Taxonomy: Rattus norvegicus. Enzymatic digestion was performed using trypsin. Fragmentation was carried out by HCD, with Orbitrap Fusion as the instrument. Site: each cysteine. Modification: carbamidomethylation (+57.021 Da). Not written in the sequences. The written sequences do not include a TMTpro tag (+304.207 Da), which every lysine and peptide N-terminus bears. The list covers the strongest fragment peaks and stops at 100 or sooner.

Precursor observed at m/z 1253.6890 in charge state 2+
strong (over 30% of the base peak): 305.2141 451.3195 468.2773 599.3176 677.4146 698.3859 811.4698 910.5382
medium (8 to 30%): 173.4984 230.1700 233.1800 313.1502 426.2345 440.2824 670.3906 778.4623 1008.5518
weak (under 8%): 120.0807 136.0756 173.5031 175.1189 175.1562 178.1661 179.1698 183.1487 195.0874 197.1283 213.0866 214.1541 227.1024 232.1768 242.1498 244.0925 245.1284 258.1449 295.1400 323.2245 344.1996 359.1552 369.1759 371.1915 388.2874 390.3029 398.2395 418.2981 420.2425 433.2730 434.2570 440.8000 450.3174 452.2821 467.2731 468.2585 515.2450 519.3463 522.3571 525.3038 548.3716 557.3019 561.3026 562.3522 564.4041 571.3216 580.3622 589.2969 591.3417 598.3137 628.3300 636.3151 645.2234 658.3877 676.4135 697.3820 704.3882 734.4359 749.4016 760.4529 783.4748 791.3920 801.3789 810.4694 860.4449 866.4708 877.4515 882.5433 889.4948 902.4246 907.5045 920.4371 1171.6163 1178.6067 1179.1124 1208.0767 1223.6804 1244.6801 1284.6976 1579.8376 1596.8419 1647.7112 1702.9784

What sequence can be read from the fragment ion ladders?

The precursor m/z of 1253.6890 at charge 2+ translates to a neutral mass of 2505.363 Da.

y series, C-terminal end first, starting from the mass of water plus a proton (19.018):
y1 451.3195: +432.3017 = K(+304.21)
y2 580.3622: +129.0427 = E
y3 677.4146: +97.0524 = P
y4 778.4623: +101.0477 = T
y5 907.5045: +129.0422 = E
y6 1008.5518: +101.0473 = T
y7 1171.6163: +163.0645 = Y
y8 1284.6976: +113.0813 = L/I
y 1596.8419: +312.1443 = a gap, left open
Step from the last y ion to MH+: 909.53 = a gap, left open

Beginning at a proton (1.007), read the b ions from the N-terminus:
b1 468.2773: +467.2700 = Y with the terminal +304.21
b2 599.3176: +131.0403 = M
b3 698.3859: +99.0683 = V
b4 811.4698: +113.0839 = L/I
b5 910.5382: +99.0684 = V

These singly charged ions give only part of the sequence: YMVLV{312.1443}LYTETPEK. Leu and Ile weigh the same, so both are written L.

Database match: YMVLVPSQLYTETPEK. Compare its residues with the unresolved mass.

312.1443: PSQ, 312.143 by calculation
The whole peptide comes to 2505.369 Da, against 2505.363 measured.

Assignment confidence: 99%
Fragment assignments: 811.4698 b4 | 698.3859 b3 | 677.4146 y3 | 910.5382 b5 | 599.3176 b2 | 468.2773 b1 | 451.3195 y1 | 305.2141 intact tag | 778.4623 y4 | 440.2824 a1 | 313.1502 internal PSQ | 670.3906 a3 | 1008.5518 y6 | 426.2345 internal PSQL | 783.4748 a4 | 1171.6163 y7 | 1596.8419 y11 | 882.5433 a5 | 589.2969 internal PSQLY | 295.1400 internal PSQ-H2O | 571.3216 a2 | 227.1024 internal PE | 580.3622 y2 | 136.0756 imm. Y | 907.5045 y5 | 1284.6976 y8 | 889.4948 y5-H2O | 197.1283 internal VP | 1244.6801 prec-H2O 2+ | 344.1996 internal MVL | 242.1498 internal QL | 760.4529 y4-H2O | 214.1541 internal QL-CO | 562.3522 y2-H2O